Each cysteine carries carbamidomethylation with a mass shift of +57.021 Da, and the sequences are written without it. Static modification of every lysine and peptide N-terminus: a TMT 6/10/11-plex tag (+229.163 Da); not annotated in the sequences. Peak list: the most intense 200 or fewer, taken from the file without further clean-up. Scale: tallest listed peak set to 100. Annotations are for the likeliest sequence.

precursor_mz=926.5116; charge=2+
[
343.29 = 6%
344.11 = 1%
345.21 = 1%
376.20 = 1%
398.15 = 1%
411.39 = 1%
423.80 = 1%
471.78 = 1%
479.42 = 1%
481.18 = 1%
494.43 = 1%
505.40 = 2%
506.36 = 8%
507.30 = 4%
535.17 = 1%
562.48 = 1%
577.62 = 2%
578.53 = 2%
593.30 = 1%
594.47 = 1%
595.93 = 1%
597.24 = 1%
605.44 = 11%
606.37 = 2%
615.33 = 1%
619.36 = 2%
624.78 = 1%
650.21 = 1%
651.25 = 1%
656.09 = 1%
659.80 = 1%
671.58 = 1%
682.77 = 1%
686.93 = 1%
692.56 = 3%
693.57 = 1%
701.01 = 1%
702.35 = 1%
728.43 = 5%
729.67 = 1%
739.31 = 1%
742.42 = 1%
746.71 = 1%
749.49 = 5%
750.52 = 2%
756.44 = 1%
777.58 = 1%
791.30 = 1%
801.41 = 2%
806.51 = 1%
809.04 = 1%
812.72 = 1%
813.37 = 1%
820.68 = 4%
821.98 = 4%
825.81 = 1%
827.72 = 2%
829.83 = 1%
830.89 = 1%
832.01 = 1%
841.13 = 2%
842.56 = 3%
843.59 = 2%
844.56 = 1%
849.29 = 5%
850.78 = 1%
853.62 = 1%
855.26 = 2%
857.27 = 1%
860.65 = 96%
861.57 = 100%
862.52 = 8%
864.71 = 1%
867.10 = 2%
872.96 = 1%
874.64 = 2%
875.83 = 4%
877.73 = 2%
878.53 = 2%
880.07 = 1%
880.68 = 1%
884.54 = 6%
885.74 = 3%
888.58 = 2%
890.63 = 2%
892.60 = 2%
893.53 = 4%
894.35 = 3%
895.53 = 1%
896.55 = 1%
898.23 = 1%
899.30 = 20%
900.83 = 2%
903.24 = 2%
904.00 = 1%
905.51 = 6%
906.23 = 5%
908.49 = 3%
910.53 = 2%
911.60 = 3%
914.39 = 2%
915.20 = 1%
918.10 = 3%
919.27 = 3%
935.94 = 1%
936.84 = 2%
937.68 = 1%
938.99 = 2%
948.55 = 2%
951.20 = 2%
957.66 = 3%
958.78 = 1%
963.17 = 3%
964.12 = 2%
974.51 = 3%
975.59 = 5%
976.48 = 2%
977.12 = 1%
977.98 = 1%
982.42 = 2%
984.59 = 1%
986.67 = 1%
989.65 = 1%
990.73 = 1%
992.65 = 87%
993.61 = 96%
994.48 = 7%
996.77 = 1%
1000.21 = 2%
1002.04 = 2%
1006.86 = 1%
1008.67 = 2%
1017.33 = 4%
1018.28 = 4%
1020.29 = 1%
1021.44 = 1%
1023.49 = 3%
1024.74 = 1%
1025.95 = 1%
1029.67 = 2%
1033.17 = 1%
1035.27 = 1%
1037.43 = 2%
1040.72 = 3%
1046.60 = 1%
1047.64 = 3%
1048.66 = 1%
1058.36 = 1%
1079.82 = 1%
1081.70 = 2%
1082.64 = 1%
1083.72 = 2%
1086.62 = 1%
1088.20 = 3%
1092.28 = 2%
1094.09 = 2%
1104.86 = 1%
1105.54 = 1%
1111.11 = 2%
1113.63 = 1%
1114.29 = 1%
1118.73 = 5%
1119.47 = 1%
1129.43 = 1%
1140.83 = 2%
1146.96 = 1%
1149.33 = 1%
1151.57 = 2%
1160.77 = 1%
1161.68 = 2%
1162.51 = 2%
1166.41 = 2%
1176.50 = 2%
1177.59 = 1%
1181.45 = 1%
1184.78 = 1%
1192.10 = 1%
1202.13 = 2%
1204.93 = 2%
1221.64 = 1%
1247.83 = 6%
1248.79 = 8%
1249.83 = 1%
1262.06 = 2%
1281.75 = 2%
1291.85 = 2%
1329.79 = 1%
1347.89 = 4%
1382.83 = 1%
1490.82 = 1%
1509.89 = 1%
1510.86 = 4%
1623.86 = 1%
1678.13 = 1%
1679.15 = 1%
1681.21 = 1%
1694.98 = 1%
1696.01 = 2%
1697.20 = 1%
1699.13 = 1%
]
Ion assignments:
343.29  b1
506.36  b2
605.44  b3
606.37  b3 iso1
692.56  b4
693.57  b4 iso1
749.49  b5
750.52  b5 iso1
842.56  y8-18
843.59  y8-18 iso1
860.65  y8
957.66  y9-18
958.78  y9-18 iso1
974.51  b7-18
992.65  b7
1118.73  a9
1247.83  y12
Call: LYVSGQDPGLTFGIR (98%)
Modified residues: only the fixed ones
Molecular formula: C82[13C]4H135N20[15N]O24
Calculated monoisotopic mass: 1851.0093 Da
Explained intensity: 31%
Residues whose order the peaks leave open: Q6-D7, P8-R15

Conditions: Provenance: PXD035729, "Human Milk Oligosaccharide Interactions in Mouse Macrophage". Sample origin: Mus musculus. Sample details: strain: RAW 264.7; material: macrophage cells; extract: streptavidin enrichment of probe-crosslinked proteins. Protease used: trypsin. Fragmentation technique: CID. Low-resolution MS/MS; allow 0.5 m/z on fragment masses.